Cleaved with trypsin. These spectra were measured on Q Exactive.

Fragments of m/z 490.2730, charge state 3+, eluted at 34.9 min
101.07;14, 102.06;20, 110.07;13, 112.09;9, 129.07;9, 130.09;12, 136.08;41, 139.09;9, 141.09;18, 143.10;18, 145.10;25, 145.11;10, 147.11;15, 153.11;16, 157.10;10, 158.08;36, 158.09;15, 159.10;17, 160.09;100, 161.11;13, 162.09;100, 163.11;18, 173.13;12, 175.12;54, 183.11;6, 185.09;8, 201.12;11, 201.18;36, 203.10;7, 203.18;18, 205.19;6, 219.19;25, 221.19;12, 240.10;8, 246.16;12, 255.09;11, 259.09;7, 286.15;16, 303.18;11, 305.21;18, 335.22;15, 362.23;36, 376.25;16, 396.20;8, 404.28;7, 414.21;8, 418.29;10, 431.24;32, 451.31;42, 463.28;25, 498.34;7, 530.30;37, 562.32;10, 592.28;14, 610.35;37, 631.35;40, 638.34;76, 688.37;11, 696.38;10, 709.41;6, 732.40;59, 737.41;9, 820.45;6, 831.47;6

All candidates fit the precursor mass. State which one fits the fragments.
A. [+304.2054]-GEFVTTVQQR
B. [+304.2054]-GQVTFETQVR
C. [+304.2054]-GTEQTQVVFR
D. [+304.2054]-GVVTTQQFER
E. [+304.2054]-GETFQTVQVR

A, peptide [+304.2054]-GEFVTTVQQR. Totals of matched b and y ions: 10 for A, 2 for B, 3 for C, 2 for D and 2 for E.

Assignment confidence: very high
Fragment matches: y1 at 175.12, y2 at 303.18, y3 at 431.24, y4 at 530.30, y5 at 631.35, y6 at 732.40, y7 at 831.47, b1 at 362.23, b3 at 638.34, b4 at 737.41, y1-NH3 at 158.09, y2-NH3 at 286.15, y3-NH3 at 414.21, b5-H2O at 820.45, a2 at 463.28, a3 at 610.35, a4 at 709.41, Q immonium at 101.07, E immonium at 102.06, R-NH3 immonium at 112.09